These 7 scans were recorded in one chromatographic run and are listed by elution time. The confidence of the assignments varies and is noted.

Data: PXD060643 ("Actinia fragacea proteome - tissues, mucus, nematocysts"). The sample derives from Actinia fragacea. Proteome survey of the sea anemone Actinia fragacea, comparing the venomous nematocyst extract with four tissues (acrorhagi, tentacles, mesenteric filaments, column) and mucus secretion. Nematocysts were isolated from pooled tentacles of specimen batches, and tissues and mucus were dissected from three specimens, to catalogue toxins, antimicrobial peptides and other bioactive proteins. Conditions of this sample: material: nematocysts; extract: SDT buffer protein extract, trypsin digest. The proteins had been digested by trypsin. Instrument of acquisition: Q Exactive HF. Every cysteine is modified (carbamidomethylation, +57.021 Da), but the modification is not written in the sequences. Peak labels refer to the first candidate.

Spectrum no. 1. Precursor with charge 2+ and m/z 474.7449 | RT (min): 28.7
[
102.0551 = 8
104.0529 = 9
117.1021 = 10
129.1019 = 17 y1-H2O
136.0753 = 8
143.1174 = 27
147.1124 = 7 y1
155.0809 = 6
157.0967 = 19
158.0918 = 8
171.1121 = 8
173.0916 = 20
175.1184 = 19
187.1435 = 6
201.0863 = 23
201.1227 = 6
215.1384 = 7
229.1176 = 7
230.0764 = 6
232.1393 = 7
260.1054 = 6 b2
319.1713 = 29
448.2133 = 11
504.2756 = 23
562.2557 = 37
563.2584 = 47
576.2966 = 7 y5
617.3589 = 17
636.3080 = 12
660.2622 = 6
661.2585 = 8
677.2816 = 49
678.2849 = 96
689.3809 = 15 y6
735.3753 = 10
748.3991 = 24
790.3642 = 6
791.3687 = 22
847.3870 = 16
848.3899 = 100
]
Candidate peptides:
- VCLDNLSK, tentative
Measured neutral mass: 947.475 Da

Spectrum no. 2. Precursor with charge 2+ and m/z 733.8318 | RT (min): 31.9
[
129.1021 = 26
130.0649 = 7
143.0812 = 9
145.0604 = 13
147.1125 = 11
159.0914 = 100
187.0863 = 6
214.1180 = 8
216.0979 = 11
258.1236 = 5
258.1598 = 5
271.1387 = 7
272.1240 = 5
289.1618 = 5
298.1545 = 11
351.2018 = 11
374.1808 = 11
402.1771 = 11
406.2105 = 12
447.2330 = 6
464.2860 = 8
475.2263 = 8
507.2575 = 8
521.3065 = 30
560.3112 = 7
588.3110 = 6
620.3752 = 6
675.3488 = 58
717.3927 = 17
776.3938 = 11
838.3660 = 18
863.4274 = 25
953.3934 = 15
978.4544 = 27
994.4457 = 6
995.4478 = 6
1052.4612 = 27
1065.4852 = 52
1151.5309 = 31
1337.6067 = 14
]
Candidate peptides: not identified
Measured neutral mass: 1465.649 Da

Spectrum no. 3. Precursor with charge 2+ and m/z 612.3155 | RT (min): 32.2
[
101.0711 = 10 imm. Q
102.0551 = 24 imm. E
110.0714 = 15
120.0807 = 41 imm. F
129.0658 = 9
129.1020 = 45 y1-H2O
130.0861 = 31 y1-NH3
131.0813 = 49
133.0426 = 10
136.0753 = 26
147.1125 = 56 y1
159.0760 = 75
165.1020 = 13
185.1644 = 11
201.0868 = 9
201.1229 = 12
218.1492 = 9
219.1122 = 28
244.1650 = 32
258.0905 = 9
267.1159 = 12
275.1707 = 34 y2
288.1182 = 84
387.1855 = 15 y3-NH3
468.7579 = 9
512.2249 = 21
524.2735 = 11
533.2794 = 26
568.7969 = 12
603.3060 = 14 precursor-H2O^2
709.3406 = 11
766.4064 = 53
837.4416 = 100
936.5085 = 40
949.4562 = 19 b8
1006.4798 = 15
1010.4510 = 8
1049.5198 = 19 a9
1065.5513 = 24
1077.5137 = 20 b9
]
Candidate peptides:
- KNSTEFIEQK, speculative
Measured neutral mass: 1222.616 Da

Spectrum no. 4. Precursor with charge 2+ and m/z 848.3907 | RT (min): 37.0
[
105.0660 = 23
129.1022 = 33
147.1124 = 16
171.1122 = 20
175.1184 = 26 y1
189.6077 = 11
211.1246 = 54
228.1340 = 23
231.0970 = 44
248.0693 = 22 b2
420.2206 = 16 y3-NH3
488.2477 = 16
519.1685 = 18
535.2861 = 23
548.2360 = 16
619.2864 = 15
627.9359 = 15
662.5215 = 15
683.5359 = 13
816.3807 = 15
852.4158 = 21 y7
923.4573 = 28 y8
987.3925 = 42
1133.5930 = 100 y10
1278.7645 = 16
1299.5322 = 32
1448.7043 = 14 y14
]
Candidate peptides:
- SCSGGNPLAEQTGVYR, good
Chemical formula: C69H110N22O26S | Calculated mass: 1694.7682 Da | Bonds covered: 5 of 15 | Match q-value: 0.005 | Measured neutral mass: 1694.767 Da

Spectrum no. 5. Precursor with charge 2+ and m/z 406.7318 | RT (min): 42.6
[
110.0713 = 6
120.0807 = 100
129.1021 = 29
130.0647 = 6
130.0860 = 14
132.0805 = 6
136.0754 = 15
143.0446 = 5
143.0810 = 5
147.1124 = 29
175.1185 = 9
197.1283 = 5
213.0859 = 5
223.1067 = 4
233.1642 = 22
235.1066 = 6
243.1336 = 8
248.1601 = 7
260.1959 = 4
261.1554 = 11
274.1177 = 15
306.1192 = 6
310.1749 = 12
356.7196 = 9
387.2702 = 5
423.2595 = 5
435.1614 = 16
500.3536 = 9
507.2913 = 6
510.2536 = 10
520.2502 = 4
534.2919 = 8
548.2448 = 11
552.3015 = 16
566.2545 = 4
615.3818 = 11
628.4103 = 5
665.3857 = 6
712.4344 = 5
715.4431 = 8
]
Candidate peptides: no peptide assigned
Measured neutral mass: 811.449 Da

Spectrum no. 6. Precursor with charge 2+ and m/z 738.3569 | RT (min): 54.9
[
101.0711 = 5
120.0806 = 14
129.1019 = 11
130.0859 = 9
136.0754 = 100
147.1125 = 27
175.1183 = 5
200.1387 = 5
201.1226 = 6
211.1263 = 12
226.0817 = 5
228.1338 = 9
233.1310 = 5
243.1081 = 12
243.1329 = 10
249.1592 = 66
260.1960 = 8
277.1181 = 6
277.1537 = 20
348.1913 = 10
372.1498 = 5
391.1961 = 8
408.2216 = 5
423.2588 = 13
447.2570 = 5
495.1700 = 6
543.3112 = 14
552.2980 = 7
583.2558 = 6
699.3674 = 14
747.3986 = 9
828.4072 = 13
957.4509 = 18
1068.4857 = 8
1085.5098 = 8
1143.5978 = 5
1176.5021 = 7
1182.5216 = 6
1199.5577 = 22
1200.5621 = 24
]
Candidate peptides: unassigned
Measured neutral mass: 1474.699 Da

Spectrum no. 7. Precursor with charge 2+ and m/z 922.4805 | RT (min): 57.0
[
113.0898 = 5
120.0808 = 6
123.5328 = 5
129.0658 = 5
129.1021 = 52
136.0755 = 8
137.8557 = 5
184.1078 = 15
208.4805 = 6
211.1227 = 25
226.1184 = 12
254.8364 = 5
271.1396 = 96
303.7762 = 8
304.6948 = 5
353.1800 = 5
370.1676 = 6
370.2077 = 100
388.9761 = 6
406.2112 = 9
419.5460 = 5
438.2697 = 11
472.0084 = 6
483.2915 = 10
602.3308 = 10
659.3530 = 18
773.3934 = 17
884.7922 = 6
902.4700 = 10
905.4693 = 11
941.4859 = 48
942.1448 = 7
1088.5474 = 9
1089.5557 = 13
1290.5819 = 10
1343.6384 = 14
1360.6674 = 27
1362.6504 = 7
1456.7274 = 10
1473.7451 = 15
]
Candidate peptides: no peptide assigned
Measured neutral mass: 1842.946 Da